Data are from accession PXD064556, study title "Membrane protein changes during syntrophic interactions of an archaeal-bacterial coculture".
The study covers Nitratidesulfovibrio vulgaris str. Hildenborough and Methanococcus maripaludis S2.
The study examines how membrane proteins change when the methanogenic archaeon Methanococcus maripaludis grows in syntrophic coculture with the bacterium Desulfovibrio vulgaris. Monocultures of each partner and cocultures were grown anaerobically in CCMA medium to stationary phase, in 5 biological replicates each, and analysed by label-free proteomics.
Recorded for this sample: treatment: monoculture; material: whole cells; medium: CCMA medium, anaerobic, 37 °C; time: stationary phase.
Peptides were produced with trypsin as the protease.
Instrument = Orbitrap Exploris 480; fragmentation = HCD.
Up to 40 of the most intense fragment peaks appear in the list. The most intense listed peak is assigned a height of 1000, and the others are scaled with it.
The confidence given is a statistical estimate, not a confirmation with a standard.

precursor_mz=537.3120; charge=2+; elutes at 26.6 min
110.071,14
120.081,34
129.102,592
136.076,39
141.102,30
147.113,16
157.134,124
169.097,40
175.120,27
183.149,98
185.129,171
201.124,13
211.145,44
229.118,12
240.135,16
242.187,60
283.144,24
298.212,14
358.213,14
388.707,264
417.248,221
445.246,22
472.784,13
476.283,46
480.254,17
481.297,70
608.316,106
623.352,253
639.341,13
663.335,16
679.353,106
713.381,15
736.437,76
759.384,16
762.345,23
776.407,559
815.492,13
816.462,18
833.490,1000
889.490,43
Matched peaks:
m/z 120.081: F immonium
m/z 157.134: a2
m/z 175.120: y1
m/z 185.129: b2
m/z 240.135: internal PAA
m/z 298.212: b3
m/z 388.707: y8²⁺
m/z 445.246: y9²⁺
m/z 480.254: y4
m/z 608.316: y6
m/z 679.353: y7
m/z 759.384: y8-NH3
m/z 776.407: y8
m/z 889.490: y9
Best hit: AIIPAAGFGTR
Estimated confidence: very high, 99%
PTMs: none
Monoisotopic mass: 1072.6029 Da
Precursor mass error: +6.1 ppm
Explained intensity: 35%
Bond coverage: 6 of 10
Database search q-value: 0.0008
Protein match: UTP--glucose-1-phosphate uridylyltransferase (MMP1091, Q6LYA0)
Position in protein: 5-15
Protein's organism: Methanococcus maripaludis
Measured neutral mass: 1072.609 Da